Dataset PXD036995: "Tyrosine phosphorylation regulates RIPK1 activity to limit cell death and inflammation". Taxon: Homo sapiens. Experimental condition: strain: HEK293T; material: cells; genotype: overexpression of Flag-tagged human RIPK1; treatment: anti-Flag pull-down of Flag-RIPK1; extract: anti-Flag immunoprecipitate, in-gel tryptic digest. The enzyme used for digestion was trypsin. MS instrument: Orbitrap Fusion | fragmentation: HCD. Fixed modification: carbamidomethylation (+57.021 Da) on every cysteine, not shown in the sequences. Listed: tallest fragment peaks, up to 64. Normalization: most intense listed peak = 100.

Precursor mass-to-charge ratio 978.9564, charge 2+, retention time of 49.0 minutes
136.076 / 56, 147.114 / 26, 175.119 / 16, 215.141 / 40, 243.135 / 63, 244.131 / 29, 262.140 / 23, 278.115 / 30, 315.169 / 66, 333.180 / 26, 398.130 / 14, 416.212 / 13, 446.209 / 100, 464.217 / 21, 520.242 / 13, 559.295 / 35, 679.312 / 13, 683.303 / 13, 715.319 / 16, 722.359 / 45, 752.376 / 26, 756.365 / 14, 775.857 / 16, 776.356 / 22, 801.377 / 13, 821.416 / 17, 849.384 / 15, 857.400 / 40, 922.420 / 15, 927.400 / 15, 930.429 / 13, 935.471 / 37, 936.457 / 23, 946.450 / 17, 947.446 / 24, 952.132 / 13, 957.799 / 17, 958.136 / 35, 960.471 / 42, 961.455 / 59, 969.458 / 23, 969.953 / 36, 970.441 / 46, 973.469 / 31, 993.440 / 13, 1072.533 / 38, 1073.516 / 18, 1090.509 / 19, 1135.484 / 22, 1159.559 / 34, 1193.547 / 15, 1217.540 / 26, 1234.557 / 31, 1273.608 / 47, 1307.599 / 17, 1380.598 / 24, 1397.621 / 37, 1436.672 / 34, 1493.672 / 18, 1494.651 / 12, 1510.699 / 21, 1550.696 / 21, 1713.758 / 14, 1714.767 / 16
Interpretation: no confident match
Observed mass: 1955.898 Da